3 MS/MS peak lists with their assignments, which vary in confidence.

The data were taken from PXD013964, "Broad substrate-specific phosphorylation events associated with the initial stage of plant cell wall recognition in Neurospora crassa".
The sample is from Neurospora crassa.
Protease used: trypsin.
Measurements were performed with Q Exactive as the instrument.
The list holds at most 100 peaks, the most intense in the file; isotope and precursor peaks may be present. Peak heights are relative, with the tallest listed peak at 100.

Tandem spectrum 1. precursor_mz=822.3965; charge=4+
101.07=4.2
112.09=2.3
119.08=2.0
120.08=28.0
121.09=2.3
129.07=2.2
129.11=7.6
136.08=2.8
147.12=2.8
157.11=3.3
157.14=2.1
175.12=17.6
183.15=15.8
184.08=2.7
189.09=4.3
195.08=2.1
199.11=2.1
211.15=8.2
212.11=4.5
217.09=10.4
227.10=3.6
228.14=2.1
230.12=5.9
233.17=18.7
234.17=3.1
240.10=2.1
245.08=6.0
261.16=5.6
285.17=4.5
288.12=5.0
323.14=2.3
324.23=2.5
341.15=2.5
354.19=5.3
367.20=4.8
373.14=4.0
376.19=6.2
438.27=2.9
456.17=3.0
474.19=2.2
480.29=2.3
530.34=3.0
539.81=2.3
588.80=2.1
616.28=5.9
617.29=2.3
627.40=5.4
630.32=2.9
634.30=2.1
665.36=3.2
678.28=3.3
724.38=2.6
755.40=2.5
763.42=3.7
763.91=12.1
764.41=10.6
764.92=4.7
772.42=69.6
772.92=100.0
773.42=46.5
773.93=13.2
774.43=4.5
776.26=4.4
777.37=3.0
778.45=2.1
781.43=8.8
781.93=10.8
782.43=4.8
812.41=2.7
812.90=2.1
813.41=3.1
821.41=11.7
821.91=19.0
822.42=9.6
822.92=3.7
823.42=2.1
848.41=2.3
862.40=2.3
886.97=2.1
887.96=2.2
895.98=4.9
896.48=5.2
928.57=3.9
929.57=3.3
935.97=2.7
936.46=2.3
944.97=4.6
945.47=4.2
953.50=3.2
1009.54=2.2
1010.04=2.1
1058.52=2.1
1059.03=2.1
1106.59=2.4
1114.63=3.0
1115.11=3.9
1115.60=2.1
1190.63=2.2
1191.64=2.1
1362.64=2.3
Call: FLDEQTQPILNPETEKTSRPS[Phospho]S[Phospho]PVKQR with an M+1 precursor
Confidence: very low
Next best: FLDEQTQPILNPETEKTS[Phospho]RPSS[Phospho]PVKQR with an M+1 precursor (very low); FLDEQTQPILNPET[Phospho]EKTSRPSS[Phospho]PVKQR with an M+1 precursor (very low); FLDEQTQPILNPETEKT[Phospho]SRPSS[Phospho]PVKQR with an M+1 precursor (very low)
The doubt is over which residue is modified.
Peaks accounted for (first sequence):
175.12 y1
261.16 b2
376.19 b3
530.34 y4
627.40 y5
777.37 y6-NH3
862.40 b7
944.97 y16-H3PO4++
945.47 y16-H3PO4++ iso1
1058.52 y18-H3PO4++
1059.03 y18-H3PO4++ iso1

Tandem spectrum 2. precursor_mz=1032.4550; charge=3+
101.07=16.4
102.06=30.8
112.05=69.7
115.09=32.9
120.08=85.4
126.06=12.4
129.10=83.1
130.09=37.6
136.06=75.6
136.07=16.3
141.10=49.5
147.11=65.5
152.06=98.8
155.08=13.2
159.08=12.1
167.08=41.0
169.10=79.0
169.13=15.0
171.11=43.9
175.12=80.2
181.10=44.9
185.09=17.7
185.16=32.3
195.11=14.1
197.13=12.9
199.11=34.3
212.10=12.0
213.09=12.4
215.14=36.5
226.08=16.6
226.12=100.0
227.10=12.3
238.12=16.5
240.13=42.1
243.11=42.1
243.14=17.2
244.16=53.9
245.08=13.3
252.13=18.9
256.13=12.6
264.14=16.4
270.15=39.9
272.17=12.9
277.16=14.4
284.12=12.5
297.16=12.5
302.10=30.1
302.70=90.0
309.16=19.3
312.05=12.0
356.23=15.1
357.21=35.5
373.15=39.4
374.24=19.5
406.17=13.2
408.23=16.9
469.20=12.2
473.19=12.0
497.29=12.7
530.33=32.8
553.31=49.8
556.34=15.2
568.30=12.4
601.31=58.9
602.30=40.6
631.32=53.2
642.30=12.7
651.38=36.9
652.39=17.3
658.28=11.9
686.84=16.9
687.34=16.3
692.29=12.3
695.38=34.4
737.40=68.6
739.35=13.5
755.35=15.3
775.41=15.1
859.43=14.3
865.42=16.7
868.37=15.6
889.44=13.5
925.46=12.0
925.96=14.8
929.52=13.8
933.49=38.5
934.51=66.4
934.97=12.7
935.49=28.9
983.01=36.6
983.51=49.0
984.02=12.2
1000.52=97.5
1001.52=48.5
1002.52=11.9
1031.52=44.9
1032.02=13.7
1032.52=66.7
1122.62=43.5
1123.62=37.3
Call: LEDDGPTSAPTPATMGT[Phospho]PQM[Oxidation]PQMNGVQVK with an M+1 precursor
Confidence: very low
Next best: LEDDGPTS[Phospho]APTPATMGTPQM[Oxidation]PQMNGVQVK with an M+1 precursor (very low); LEDDGPTSAPT[Phospho]PATMGTPQM[Oxidation]PQMNGVQVK with an M+1 precursor (very low); LEDDGPT[Phospho]SAPTPATMGTPQM[Oxidation]PQMNGVQVK with an M+1 precursor (very low)
The doubt is over which residue is modified.
Peaks accounted for (first sequence):
101.07 Q immonium
102.06 E immonium
129.10 y1-H2O
130.09 y1-NH3
147.11 y1
215.14 a2
243.14 b2
356.23 y3-H2O
357.21 y3-NH3
374.24 y3
473.19 b4
530.33 y5
686.84 y12++
687.34 y12++ iso1
775.41 y7
868.37 b9-H2O
983.51 y9-NH3
1000.52 y9
1001.52 y9 iso1
1002.52 y9 iso2

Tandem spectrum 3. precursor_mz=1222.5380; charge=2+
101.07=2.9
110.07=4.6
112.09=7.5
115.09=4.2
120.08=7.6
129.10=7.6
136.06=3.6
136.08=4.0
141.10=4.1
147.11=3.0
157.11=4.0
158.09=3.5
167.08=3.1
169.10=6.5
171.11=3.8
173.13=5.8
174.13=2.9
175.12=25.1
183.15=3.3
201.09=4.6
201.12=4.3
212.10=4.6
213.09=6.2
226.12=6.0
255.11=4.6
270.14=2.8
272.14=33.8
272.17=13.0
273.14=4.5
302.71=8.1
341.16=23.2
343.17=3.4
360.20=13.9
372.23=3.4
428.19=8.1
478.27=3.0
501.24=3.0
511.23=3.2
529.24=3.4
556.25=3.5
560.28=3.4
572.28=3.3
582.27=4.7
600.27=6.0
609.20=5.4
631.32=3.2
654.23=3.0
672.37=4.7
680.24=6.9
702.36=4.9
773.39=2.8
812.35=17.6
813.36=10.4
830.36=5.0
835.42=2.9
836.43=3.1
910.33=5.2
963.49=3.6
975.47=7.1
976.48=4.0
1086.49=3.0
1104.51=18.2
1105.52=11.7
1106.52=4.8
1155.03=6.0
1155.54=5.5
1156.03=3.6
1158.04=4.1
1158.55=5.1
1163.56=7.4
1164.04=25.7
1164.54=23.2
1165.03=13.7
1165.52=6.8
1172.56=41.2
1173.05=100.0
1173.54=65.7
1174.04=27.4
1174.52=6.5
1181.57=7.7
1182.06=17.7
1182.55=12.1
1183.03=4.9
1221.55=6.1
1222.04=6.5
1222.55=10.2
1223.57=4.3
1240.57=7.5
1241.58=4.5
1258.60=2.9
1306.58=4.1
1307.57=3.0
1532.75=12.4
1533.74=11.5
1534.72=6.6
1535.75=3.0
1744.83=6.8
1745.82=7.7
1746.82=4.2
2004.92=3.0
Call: RDS[Phospho]STAPDLISDEAMAAAAEANR with an M+2 precursor
Confidence: moderate
Next best: RDSS[Phospho]TAPDLISDEAMAAAAEANR with an M+2 precursor (very low)
The doubt is over which residue is modified.
Peaks accounted for (first sequence):
112.09 R-NH3 immonium
141.10 int(AP-CO)
157.11 y1-H2O
158.09 y1-NH3
169.10 int(AP)
173.13 int(IS-CO)
175.12 y1
201.09 int(EA)
201.12 int(IS)
213.09 int(PD)
255.11 b2-NH3
270.14 int(TAP)
272.14 b2
273.14 b2 iso1
341.16 b3-H3PO4
343.17 y3-NH3
360.20 y3
428.19 b4-H3PO4
529.24 b5-H3PO4
560.28 y5
600.27 b6-H3PO4
609.20 b5-H2O
631.32 y6
680.24 b6-H2O
702.36 y7
773.39 y8
812.35 b8-H3PO4
813.36 b8-H3PO4 iso1
910.33 b8
975.47 y10
976.48 y10 iso1
1086.49 y11-H2O
1104.51 y11
1105.52 y11 iso1
1106.52 y11 iso2
1172.56 precursor-H3PO4++
1240.57 b12-H3PO4
1241.58 b12-H3PO4 iso1
1306.58 y13
1307.57 y13 iso1
1532.75 y15
1533.74 y15 iso1
1744.83 y17
1745.82 y17 iso1
1746.82 y17 iso2